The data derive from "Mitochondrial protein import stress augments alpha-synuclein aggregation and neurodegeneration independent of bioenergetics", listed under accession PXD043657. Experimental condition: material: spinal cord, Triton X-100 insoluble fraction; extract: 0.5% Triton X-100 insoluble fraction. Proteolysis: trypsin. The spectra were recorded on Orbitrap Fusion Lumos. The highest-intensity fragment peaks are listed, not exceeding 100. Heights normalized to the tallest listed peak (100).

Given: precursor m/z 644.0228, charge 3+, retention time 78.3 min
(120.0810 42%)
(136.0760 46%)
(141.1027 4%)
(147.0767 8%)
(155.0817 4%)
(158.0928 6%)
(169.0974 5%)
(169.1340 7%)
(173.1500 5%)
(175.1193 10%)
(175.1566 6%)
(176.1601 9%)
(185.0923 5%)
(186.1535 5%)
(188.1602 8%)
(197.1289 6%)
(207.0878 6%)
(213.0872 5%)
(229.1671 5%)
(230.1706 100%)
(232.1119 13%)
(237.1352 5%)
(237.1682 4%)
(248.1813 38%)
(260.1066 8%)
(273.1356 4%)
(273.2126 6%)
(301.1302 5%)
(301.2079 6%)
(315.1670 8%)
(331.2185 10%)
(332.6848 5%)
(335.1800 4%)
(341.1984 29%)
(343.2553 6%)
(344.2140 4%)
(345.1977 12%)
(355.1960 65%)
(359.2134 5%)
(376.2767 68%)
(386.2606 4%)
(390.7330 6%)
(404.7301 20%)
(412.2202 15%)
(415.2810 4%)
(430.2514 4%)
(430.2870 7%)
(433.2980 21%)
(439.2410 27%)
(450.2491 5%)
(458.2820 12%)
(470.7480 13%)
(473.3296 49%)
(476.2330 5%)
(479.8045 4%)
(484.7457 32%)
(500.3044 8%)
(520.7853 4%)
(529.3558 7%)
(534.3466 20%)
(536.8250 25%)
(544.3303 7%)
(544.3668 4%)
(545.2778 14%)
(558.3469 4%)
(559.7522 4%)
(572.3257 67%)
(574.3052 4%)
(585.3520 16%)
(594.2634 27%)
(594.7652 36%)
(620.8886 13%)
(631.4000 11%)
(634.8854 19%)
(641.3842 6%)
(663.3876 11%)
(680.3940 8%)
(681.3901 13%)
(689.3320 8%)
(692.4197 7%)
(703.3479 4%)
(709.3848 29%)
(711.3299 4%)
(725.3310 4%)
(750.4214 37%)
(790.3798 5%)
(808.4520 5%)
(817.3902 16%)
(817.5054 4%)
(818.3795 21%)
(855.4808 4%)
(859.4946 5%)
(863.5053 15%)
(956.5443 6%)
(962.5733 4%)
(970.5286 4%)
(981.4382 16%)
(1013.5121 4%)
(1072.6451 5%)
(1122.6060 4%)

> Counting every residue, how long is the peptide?
A total of 13 residues.

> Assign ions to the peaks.
376.2767 (y1 +K(tmt)), 433.2980 (y2 +G), 534.3466 (y3 +T), 663.3876 (y4 +E), 750.4214 (y5 +S), 863.5053 (y6 +I), 962.5733 (y7 +V), 1122.6060 (y8 +C(cam)), 345.1977 (b1 +(tmt)-D), 458.2820 (b2 +L), 572.3257 (b3 +N), 709.3848 (b4 +H), 355.1960 (b4^2), 808.4520 (b5 +V), 404.7301 (b5^2), 484.7457 (b6^2 +C(cam)), 476.2330 (b6-NH3^2), 430.2870 (a2), 544.3303 (a3), 681.3901 (a4), 230.1706 (intact tag)

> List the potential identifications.
(tmt)-DLNHVC(cam)VISETGK(tmt) - 99%